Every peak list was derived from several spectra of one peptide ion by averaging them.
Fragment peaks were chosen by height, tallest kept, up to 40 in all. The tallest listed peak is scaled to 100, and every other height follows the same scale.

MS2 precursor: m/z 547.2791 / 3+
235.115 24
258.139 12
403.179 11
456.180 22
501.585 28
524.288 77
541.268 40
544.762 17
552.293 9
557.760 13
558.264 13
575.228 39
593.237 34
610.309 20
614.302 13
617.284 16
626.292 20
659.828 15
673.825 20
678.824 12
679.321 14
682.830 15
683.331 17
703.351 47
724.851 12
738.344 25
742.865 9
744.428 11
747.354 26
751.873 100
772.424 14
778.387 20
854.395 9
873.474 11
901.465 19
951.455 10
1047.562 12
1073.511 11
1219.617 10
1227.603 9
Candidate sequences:
1) HPWGDLRPEYLEK - very strong
PTMs: none
Theoretical neutral mass: 1638.8154 Da
Matched intensity: 78%
Bond coverage: 9 of 12
Residues whose order the peaks leave open: G4-D5, L6-R7, P8-E9
Interpreted peaks:
751.873  y12++
524.288  y8++
703.351  y11++
541.268  precursor-H2O+++
575.228  b5-H2O
593.237  b5
501.585  y12+++
747.354  b12++
738.344  b12-H2O++
235.115  b2
456.180  internal-PWGD
778.387  y6
610.309  y10++
673.825  b11-H2O++
626.292  b10++
544.762  b9++
683.331  b11++ 13C
617.284  b10-H2O++
682.830  b11++
258.139  y2-H2O
1047.562  y8
403.179  b3-H2O
1219.617  y10
552.293  y4
742.865  y12-H2O++

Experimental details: The sample was prepared from Zea mays. Fragment ions were generated by CID.